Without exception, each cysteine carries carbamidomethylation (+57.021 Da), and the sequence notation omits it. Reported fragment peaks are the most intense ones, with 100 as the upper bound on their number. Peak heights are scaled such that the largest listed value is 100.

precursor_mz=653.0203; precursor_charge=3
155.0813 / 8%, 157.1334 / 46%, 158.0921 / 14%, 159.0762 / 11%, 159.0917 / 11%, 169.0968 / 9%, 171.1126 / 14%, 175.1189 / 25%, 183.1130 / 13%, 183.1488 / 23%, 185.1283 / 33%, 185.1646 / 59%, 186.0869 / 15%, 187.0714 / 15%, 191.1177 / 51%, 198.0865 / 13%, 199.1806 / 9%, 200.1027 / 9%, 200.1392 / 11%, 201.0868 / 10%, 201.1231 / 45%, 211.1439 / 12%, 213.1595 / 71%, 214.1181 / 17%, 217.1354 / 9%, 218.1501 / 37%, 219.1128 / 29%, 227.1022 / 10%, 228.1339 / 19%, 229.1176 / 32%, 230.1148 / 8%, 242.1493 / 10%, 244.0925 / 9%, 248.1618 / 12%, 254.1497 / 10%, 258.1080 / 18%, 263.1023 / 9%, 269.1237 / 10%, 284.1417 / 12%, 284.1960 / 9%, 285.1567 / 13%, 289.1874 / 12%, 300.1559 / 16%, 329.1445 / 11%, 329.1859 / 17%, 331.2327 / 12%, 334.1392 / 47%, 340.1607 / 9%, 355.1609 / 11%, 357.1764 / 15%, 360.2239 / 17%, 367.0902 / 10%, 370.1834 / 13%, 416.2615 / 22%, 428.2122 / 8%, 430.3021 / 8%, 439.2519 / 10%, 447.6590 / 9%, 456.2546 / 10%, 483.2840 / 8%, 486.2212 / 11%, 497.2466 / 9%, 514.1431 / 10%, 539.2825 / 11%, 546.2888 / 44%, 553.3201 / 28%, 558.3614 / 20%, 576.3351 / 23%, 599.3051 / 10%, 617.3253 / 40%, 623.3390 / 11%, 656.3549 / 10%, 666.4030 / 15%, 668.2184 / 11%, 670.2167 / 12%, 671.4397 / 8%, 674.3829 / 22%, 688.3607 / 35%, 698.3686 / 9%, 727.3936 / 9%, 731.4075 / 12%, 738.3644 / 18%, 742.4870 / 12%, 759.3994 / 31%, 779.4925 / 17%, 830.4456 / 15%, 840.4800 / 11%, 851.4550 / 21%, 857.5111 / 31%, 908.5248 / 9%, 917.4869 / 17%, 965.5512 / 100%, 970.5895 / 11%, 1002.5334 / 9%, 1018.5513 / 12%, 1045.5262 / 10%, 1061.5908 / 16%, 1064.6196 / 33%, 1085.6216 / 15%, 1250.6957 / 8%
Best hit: ALGDVTVLAAGASAAAAGEAAAK selected as M+1
Certainty: 90%
Modified residues: none
Molecular formula: C83H142N24O30
Explained intensity: 28%
Cleavages seen: 14 of 22
Observed mass: 1956.039 Da (M+1 peak)
Assigned peaks: 157.1334: a2, 185.1283: b2, 200.1027: AAG internal, 200.1392: y2-H2O, 201.1231: y2-NH3, 214.1181: AAA internal, 218.1501: y2, 230.1148: ASA internal, 242.1493: b3, 258.1080: AGE internal, 284.1960: VLA internal, 285.1567: AAAA internal, 289.1874: y3, 329.1445: AAGE internal, 357.1764: b4, 360.2239: y4, 539.2825: b6-H2O, 546.2888: y6, 617.3253: y7, 656.3549: b7, 688.3607: y8, 759.3994: y9, 830.4456: y10, 840.4800: b9, 1045.5262: y13
Apparently also in the isolation window: AFDIDALGAVLAK (2+), giving 219.1128: b2, 331.2327: y3, 334.1392: b3, 430.3021: y4, 558.3614: y6, 671.4397: y7, 742.4870: y8, 857.5111: y9, 970.5895: y10, 1085.6216: y11

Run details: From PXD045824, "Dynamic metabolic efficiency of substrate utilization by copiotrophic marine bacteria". Species listed for the study: Alteromonas macleodii and Ruegeria pomeroyi DSS-3. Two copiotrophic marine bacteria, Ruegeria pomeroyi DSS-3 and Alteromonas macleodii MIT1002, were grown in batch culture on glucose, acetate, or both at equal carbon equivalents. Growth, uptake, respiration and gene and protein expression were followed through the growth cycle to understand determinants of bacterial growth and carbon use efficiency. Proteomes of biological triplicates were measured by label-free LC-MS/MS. Sample conditions: strain: DSS-3; material: cells; medium: glucose + acetate. The proteins had been digested by trypsin. Recorded on Orbitrap Fusion.